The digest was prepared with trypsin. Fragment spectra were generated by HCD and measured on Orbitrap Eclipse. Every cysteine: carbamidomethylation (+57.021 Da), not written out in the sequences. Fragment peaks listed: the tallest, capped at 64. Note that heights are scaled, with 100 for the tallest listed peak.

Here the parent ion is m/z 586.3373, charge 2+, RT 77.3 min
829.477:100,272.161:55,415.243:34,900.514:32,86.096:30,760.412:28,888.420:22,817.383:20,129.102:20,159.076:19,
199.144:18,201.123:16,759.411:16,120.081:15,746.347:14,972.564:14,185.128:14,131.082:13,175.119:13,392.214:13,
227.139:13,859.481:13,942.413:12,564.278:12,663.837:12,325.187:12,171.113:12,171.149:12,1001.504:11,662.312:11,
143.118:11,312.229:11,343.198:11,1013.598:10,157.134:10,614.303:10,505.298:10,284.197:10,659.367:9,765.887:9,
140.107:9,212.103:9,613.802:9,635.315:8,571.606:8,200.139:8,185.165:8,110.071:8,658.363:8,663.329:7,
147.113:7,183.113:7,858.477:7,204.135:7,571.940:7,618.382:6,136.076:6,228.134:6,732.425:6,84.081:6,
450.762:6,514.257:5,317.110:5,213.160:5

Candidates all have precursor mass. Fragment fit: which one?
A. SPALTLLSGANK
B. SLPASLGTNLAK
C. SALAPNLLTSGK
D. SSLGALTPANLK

Option: C; peptide: SALAPNLLTSGK. Matched b and y fragment ions: 1 for A, 2 for B, 14 for C and 1 for D.

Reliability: 99%
Annotated peaks: y8 (829.477) | b3 (272.161) | y8 2+ (415.243) | y9 (900.514) | imm(L/I) (86.096) | y1-H2O (129.102) | b2 (159.076) | AL internal (185.128) | a2 (131.082) | y4 (392.214) | b4-H2O (325.187) | b4 (343.198) | y10 (1013.598) | AL-CO internal (157.134) | y5 (505.298) | PN internal (212.103) | NL-CO internal (200.139) | y1 (147.113) | y2 (204.135) | y6 (618.382) | NL internal (228.134) | y7 (732.425) | imm(K-NH3) (84.081) | y9 2+ (450.762)
Likely interfering peptide: VVLVTGAGAGLGR, charge 2, m/z 585.35; its peaks: y1 (175.119) | b2 (199.144) | b3 (312.229) | y8 (658.363) | y9 (759.411) | y10 (858.477)